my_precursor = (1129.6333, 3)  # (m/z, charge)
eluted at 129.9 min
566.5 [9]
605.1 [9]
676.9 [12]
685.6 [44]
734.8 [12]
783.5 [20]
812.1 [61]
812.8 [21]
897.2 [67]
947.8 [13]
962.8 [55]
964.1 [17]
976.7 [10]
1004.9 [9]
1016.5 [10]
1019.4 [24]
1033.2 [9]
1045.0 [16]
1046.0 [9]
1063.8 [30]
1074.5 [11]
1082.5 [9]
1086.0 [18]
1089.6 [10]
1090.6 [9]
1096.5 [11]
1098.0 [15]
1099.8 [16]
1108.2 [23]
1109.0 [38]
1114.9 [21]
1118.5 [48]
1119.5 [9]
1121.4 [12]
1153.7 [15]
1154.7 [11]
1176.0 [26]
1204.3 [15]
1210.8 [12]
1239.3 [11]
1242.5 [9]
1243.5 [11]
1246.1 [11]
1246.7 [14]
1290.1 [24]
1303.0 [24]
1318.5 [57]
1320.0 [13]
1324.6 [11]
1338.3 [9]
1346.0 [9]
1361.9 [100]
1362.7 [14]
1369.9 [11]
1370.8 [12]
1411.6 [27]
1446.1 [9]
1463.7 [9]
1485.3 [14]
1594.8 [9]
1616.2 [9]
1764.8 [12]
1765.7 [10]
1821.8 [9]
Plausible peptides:
- VVGYFVSGC[+125.0477]DPTIMGIGPVPAINGALK[+229.1629]K[+229.1629] (confidence 99%)
Mods: N-ethylmaleimide on C9, a TMT 6/10/11-plex tag on K27 and a TMT 6/10/11-plex tag on K28 | Calculated mass: 3385.8548 Da | Explained intensity: 55% | Bonds covered: 13 of 27 | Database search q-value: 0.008 | Protein: 3-ketoacyl-CoA thiolase, mitochondrial (Acaa2, Q8BWT1) | Residues: 279-306 | Species: Mus musculus | Measured neutral mass: 3385.878 Da | Order not shown by the fragments: G3-Y4, P11-I13, G15-I16, P18-V19, P20-K28
Peak assignments: 566.5 b5, 685.6 y9^2+, 783.5 y11^2+, 812.1 y12^2+, 897.2 y14^2+, 962.8 y15^2+, 1019.4 y16^2+ or b9-18, 1063.8 y26^3+, 1118.5 y18^2+, 1176.0 y19^2+, 1290.1 y20^2+, 1318.5 y21^2+, 1361.9 y22^2+, 1369.9 y9, 1370.8 y9 isotope, 1411.6 y23^2+, 1463.7 b13, 1485.3 y24^2+, 1594.8 b14 or y26^2+, 1764.8 b16, 1765.7 b16 isotope, 1821.8 b17

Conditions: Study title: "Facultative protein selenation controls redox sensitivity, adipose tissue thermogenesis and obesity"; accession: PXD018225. The analysed material came from Mus musculus. The protease used was trypsin. Fragmentation: CID; instrument: LTQ Orbitrap Velos. Fragment masses are of low resolution, good to about 0.5 m/z.